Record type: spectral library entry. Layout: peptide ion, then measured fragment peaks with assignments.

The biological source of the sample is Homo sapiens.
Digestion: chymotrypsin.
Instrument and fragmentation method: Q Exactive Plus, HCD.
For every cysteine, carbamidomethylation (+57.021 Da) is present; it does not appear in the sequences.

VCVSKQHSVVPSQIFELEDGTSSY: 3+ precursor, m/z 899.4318
[
• mz 101.071 relInt 11 ion imm. Q
• mz 102.055 relInt 9 ion imm. E
• mz 110.071 relInt 19 ion imm. H
• mz 117.102 relInt 15
• mz 120.081 relInt 20 ion imm. F
• mz 129.102 relInt 15
• mz 136.075 relInt 46 ion imm. Y
• mz 147.076 relInt 12 ion internal SS-28
• mz 165.054 relInt 26
• mz 175.071 relInt 28 ion internal SS
• mz 182.081 relInt 100 ion y1
• mz 223.107 relInt 12
• mz 226.118 relInt 19
• mz 228.098 relInt 10
• mz 232.111 relInt 13 ion a2
• mz 243.079 relInt 10
• mz 243.133 relInt 10 ion internal EL
• mz 251.102 relInt 12 ion y2-18
• mz 260.106 relInt 63 ion b2
• mz 268.165 relInt 17
• mz 269.112 relInt 85 ion y2
• mz 277.118 relInt 15 ion internal FE
• mz 295.138 relInt 16 ion internal PSQ-18
• mz 313.150 relInt 36 ion internal PSQ
• mz 320.123 relInt 14
• mz 338.134 relInt 8 ion y3-18
• mz 356.145 relInt 21 ion y3
• mz 359.175 relInt 18 ion b3
• mz 385.134 relInt 9
• mz 390.202 relInt 9 ion internal IFE
• mz 398.241 relInt 10
• mz 426.233 relInt 31 ion internal PSQI
• mz 463.728 relInt 21 ion b8^2
• mz 470.296 relInt 21
• mz 499.266 relInt 14
• mz 504.257 relInt 17 ion b9-18^2
• mz 513.262 relInt 40 ion b9^2
• mz 548.799 relInt 17
• mz 562.797 relInt 47 ion b10^2
• mz 573.302 relInt 11 ion internal PSQIF
• mz 628.367 relInt 8
• mz 702.348 relInt 27 ion internal PSQIFE
• mz 709.866 relInt 10 ion b13-18^2
• mz 716.318 relInt 24
• mz 718.868 relInt 31 ion b13^2
• mz 761.413 relInt 8
• mz 766.417 relInt 23
• mz 775.411 relInt 51 ion b14^2
• mz 815.430 relInt 13
• mz 839.415 relInt 11 ion b7
• mz 848.942 relInt 17 ion b15^2
• mz 865.492 relInt 13
• mz 913.466 relInt 48 ion b16^2
• mz 926.454 relInt 9 ion b8
• mz 944.466 relInt 11
• mz 970.007 relInt 18 ion b17^2
• mz 1025.519 relInt 24 ion b9
• mz 1034.533 relInt 16 ion b18^2
• mz 1059.493 relInt 12
• mz 1092.044 relInt 10 ion b19^2
• mz 1106.573 relInt 9 ion b10-18
• mz 1124.585 relInt 81 ion b10
• mz 1162.573 relInt 11 ion b21-17^2
• mz 1265.643 relInt 12
]
Probability: 99%